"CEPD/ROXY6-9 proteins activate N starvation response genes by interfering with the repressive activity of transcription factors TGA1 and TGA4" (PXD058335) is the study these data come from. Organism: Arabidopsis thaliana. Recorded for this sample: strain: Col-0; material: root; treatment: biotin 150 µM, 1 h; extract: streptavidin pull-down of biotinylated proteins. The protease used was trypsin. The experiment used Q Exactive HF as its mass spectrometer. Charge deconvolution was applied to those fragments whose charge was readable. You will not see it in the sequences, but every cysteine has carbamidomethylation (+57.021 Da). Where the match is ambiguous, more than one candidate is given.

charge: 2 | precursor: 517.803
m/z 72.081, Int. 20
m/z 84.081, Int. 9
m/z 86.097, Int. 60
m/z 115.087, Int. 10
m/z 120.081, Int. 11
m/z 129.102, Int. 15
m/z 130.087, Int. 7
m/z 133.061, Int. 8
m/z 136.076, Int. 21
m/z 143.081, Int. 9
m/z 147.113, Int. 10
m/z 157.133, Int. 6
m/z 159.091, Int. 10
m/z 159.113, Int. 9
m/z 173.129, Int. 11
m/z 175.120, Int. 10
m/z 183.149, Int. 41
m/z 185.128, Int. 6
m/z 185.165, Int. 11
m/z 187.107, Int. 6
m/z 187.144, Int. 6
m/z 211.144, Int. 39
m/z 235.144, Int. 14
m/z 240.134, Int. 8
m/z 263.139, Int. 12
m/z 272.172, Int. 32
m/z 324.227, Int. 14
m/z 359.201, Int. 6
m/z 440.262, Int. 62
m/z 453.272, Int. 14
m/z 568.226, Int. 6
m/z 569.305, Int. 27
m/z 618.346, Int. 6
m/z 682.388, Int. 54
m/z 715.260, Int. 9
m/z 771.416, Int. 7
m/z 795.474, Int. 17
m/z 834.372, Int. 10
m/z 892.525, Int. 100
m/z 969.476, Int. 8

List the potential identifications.
1) AAPLLEPAPR - firm

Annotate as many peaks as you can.
175.120: y1; 272.172: y2; 440.262: y4; 569.305: y5; 682.388: y6; 795.474: y7; 892.525: y8; 143.081: b2; 240.134: b3; 115.087: a2; 183.149: PL-CO internal; 211.144: PL internal; 324.227: PLL internal; 453.272: PLLE internal; 86.097: Imm-L/I

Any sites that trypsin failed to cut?
No missed sites.